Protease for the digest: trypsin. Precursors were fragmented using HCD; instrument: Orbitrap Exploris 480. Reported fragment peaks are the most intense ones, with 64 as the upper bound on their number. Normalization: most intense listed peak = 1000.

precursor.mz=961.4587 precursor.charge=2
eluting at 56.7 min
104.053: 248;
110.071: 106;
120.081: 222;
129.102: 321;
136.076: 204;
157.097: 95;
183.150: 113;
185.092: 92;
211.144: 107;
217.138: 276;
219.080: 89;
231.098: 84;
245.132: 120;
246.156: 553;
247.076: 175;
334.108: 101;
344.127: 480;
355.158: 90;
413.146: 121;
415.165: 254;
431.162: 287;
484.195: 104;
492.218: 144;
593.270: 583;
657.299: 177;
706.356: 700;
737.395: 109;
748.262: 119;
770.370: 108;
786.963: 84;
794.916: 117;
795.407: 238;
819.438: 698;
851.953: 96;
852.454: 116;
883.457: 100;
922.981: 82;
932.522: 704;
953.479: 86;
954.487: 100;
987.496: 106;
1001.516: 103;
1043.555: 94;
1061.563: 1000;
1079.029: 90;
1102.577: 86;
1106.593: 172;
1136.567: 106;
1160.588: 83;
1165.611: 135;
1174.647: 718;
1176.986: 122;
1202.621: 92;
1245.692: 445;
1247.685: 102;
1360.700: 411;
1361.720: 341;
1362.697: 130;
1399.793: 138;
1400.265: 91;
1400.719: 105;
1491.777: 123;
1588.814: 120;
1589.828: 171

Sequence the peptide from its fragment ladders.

At charge 2+, a precursor m/z of 961.4587 gives a neutral mass of 1920.903 Da.

Beginning at water plus a proton (19.018), read the y ions from the C-terminus:
y2 246.156: +227.138 = a mass that would fit A + R, or L/I + N, or Q + V
y4 492.218: +246.062 = a mass that would fit D + M
y5 593.270: +101.052 = T
y6 706.356: +113.086 = L/I
y7 819.438: +113.082 = L/I
y8 932.522: +113.084 = L/I
y9 1061.563: +129.041 = E
y10 1174.647: +113.084 = L/I
y11 1245.692: +71.045 = A
y12 1360.700: +115.008 = D
Delta (MH+ - last y): 561.21 = a gap, not read here

The b series is read from the N-terminus and starts from a proton (1.007):
b2 247.076: +246.069 = a mass that would fit D + M
b3 334.108: +87.032 = S
b4 431.162: +97.054 = P
b ion 748.262: +317.100 = a mass that would fit M + W

Given the precursor mass, the b ion at 431.162 and the y ion at 1360.700 break bonds that are 131.06 apart: M

From these steps alone: {246.069}SPMDALELLLT{246.062}{227.138}. Each L may be isoleucine.

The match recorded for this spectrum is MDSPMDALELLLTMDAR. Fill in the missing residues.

246.069: MD, 246.067 by calculation
246.062: MD, 246.067 by calculation
227.138: AR, 227.138 by calculation
Its calculated mass is 1920.900 Da, and the precursor gives 1920.903.

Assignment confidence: very high, 99%
Annotated peaks:
mz,ion
246.156,y2
492.218,y4
593.270,y5
706.356,y6
819.438,y7
932.522,y8
1061.563,y9
1174.647,y10
1245.692,y11
1360.700,y12
1491.777,y13
1588.814,y14
794.916,y14^2
247.076,b2
334.108,b3
431.162,b4
748.262,b7
1043.555,y9-H2O
413.146,b4-H2O
219.080,a2
157.097,int. SP-CO
185.092,int. SP
344.127,int. PMD
415.165,int. PMDA
104.053,imm. M
1589.828,y14+i